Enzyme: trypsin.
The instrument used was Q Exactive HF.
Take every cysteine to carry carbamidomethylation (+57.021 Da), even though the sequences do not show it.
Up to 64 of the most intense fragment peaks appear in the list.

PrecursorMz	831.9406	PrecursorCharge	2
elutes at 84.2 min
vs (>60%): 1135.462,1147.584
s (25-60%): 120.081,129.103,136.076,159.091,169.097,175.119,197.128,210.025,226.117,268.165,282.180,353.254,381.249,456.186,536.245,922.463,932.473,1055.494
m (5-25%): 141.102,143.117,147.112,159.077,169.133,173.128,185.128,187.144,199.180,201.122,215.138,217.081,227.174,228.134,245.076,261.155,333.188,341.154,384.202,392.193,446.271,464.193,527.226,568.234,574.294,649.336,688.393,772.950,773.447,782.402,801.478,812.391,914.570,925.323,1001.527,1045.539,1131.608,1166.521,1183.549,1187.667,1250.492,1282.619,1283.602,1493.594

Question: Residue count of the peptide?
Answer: Residues: 16.

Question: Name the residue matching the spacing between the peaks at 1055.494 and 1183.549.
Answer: A gap of 128.055 fits glutamine (Q), residue mass 128.059.

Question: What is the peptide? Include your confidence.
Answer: VPAIVQGWYLGSMGGK
Confidence: confident

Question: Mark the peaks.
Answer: 129.103 = y1-H2O, 136.076 = imm(Y), 147.112 = y1, 159.091 = imm(W), 169.133 = a2, 197.128 = b2, 261.155 = y3, 268.165 = b3, 282.180 = int(PAI), 353.254 = a4, 381.249 = b4, 392.193 = y4, 536.245 = y6, 649.336 = y7, 782.402 = y15^2+, 812.391 = y8, 1055.494 = y10, 1166.521 = y11-NH3, 1183.549 = y11, 1282.619 = y12

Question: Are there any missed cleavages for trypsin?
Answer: Zero.

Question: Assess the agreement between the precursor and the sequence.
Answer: The error is +4.0 ppm, given a calculated m/z of 831.9373.

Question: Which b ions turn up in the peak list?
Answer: b2, b3 and b4.